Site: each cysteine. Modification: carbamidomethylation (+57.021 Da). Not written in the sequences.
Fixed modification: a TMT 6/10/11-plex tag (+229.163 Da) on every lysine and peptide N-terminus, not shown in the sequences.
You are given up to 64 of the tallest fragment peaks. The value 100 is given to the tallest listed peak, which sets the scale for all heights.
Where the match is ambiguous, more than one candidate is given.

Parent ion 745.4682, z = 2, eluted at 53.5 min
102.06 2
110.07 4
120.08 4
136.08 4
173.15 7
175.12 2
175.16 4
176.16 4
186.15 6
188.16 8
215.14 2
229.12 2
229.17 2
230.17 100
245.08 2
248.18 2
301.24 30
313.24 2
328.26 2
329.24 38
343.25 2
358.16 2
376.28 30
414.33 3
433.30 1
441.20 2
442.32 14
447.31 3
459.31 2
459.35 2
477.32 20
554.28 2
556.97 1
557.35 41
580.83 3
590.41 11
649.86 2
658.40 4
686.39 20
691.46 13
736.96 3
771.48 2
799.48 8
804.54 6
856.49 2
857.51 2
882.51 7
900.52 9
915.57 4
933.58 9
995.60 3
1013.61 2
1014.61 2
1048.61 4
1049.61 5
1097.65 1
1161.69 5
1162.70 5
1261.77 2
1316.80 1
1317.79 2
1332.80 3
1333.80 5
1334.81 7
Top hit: VLDELTLTK (very high)
PTMs: only the fixed ones; Calculated mass: 1488.9169 Da; Precursor mass error: +3.3 ppm; Share of listed intensity explained: 81%
Peak identities: imm E = 102.06; internal LT = 215.14; internal LD = 229.12; tag ion = 230.17; internal DE = 245.08; a1 = 301.24; b1 = 329.24; internal LDE = 358.16; y1 = 376.28; a2 = 414.33; b2 = 442.32; y2-H2O = 459.31; y2 = 477.32; b3 = 557.35; y3 = 590.41; a4 = 658.40; b4 = 686.39; y4 = 691.46; parent-NH3(2+) = 736.96; a5 = 771.48; b5 = 799.48; y5 = 804.54; b6-H2O = 882.51; b6 = 900.52; y6-H2O = 915.57; y6 = 933.58; b7-H2O = 995.60; b7 = 1013.61; y7 = 1048.61; y7+i = 1049.61; y8 = 1161.69; y8+i = 1162.70

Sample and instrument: The sample was taken from Mus musculus. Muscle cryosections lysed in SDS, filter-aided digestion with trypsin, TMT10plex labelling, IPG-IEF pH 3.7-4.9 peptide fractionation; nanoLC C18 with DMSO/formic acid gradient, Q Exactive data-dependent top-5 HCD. Recorded for this sample: strain: C57BL/6 background; material: tibialis anterior muscle; health: mixed: healthy and Duchenne muscular dystrophy models; multiplexed genotypes: wild type, mdx, mdx52 (3 mice each); fraction: IEF fraction 37. Digest: trypsin. Spectra were recorded on Q Exactive using HCD fragmentation.